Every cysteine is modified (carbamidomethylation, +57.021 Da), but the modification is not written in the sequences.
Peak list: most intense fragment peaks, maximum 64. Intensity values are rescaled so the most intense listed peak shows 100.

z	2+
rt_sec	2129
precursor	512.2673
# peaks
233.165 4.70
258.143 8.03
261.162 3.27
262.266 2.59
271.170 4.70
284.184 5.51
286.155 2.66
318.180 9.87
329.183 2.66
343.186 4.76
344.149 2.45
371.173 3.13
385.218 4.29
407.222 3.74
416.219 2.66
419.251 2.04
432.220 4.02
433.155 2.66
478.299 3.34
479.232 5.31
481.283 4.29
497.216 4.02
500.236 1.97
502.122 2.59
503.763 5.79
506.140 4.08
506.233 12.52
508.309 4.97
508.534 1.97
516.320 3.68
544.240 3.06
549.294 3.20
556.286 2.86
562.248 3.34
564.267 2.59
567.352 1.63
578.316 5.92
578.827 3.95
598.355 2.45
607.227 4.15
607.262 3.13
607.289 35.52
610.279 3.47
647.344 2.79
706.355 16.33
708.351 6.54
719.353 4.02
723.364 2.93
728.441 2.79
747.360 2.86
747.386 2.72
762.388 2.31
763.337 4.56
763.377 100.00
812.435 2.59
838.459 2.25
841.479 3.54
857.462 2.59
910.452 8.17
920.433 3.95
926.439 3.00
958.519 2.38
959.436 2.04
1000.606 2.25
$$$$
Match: LFGVTMAER
Estimated confidence: confident, 99%
Molecular formula: C45H74N12O13S
Cleavages seen: 5 of 8
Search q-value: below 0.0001
Protein match: Chromosome partition protein Smc (smc, B8GZ28)
Location: 1120-1128
Precursor neutral mass: 1022.520 Da
Matched peaks: 233.165 [a2], 258.143 [int(GVT)], 261.162 [b2], 286.155 [y2-H2O], 318.180 [b3], 503.763 [p-NH3++], 506.233 [y4], 607.289 [y5], 706.355 [y6], 763.377 [y7], 910.452 [y8]

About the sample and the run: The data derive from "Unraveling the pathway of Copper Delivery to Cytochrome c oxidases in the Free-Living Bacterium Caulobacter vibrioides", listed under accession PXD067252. The sample originates from Caulobacter vibrioides NA1000. Enzyme: trypsin. Instrument used: timsTOF Pro.